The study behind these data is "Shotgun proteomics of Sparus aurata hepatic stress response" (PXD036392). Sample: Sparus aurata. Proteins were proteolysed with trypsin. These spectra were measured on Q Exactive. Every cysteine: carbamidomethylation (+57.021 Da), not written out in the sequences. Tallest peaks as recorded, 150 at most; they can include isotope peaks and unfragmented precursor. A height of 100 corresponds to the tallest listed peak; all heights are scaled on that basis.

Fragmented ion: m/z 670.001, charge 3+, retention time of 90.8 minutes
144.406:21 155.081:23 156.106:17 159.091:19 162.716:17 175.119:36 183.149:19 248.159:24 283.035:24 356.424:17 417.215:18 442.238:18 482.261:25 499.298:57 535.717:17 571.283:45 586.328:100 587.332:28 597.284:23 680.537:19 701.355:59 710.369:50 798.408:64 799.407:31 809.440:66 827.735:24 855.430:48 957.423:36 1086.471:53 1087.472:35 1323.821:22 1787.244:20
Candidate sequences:
- LRGEDQEEELVIDYATK 99%
Modified residues: none
Theoretical neutral mass: 2006.9797 Da
Bonds covered: 8 of 16
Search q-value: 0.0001
Protein: 10-formyltetrahydrofolate dehydrogenase (ALDH1L2, A0A671WGF7)
Precursor neutral mass: 2006.981 Da
Order not fixed by the main ion series: L1-D5, Q6-E8, Y14-A15, T16-K17
Peak identities: y2 248.16; y4 482.26; b5 571.28; y5 597.28; y6 710.37; y7 809.44; b8 957.42; b9 1086.47; b9 isotope 1087.47